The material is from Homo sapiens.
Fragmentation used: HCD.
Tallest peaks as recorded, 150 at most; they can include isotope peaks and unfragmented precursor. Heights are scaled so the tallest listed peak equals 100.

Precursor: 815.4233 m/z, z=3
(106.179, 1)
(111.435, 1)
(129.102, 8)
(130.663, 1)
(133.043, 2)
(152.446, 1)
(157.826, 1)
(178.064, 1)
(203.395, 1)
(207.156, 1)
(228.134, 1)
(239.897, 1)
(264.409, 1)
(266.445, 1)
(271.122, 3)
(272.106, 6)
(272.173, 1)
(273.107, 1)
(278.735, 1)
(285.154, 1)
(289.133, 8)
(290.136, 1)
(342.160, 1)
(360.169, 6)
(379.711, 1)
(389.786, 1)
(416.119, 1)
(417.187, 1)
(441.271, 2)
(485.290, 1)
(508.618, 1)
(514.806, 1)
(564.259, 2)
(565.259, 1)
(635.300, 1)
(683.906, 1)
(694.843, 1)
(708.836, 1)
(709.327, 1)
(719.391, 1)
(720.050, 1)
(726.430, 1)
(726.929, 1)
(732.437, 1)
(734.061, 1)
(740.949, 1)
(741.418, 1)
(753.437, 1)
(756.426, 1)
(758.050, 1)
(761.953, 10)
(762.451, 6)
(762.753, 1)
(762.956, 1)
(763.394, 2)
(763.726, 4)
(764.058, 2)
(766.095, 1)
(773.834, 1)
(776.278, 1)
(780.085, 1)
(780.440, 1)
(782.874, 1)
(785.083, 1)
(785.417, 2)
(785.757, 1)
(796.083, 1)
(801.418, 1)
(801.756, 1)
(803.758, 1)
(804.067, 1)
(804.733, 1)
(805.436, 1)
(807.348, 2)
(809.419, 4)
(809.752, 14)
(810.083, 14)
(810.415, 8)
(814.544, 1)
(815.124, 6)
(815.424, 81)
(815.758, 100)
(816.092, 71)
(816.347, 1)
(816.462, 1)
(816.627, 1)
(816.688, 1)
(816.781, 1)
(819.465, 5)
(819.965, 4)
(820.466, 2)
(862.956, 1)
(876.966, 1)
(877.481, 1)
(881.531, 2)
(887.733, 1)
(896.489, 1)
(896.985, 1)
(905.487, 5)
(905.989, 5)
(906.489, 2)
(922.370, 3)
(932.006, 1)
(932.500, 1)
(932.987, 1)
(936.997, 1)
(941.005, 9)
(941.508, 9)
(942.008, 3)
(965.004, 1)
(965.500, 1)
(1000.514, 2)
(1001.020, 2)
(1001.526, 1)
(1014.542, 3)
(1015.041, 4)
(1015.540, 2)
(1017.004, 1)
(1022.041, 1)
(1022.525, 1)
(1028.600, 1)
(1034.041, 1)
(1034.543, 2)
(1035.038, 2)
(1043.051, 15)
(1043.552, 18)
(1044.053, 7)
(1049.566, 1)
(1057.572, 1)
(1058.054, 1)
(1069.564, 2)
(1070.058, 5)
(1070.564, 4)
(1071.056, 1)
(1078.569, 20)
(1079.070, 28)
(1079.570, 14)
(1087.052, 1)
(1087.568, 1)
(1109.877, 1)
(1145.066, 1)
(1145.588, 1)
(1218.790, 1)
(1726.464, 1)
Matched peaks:
272.173 → y2 +PR
485.290 → y4 +GR
881.531 → y8
441.271 → y8 2+
1028.600 → y9 +F
514.806 → y9 2+
726.430 → y13 2+
761.953 → y14 2+ +A
819.465 → y15 2+ +D
905.487 → y17 2+ +GD
941.005 → y18 2+ +A
1014.542 → y19 2+ +F
1043.051 → y20 2+ +G
1078.569 → y21 2+ +A
289.133 → b2 +C[+57.0215]K
360.169 → b3 +A
417.187 → b4 +G
564.259 → b5 +F
635.300 → b6 +A
807.348 → b8 +GD
922.370 → b9 +D
708.836 → b14 2+
1087.052 → b21 2+
753.437 → y14-NH3 2+
896.489 → y17-H2O 2+
932.006 → y18-H2O 2+
932.500 → y18-NH3 2+
1034.041 → y20-H2O 2+
1034.543 → y20-NH3 2+
1069.564 → y21-H2O 2+
1070.058 → y21-NH3 2+
271.122 → b2-H2O
272.106 → b2-NH3
342.160 → b3-H2O
133.043 → a1
809.419 → p-H2O 3+
809.752 → p-NH3 3+
815.424 → p 3+
273.107 → b2-NH3 13C
290.136 → b2 13C
565.259 → b5 13C
726.929 → y13 2+ 13C
762.451 → y14 2+ 13C
762.956 → y14 2+ 13C2
810.083 → p-NH3 3+ 13C
810.415 → p-NH3 3+ 13C2
815.758 → p 3+ 13C
816.092 → p 3+ 13C2
819.965 → y15 2+ 13C
820.466 → y15 2+ 13C2
905.989 → y17 2+ 13C
906.489 → y17 2+ 13C2
941.508 → y18 2+ 13C
942.008 → y18 2+ 13C2
1015.041 → y19 2+ 13C
1015.540 → y19 2+ 13C2
1035.038 → y20-NH3 2+ 13C
1043.552 → y20 2+ 13C
1044.053 → y20 2+ 13C2
1070.564 → y21-NH3 2+ 13C
1079.070 → y21 2+ 13C
1079.570 → y21 2+ 13C2
Putative peptide: C[+57.0215]KAGFAGDDAPRAVFPSIVGRPR
Certainty: 0.99
Modified residues: carbamidomethylation on C1; Formula: C107H170N34O30S; Monoisotopic mass: 2443.2543 Da; Share of listed intensity explained: 88%; Bonds covered: 12 of 22; Precursor neutral mass: 2443.248 Da; Residues the ladder does not order: C1-K2, G7-D8, P11-V14, P16-V19, G20-R21, P22-R23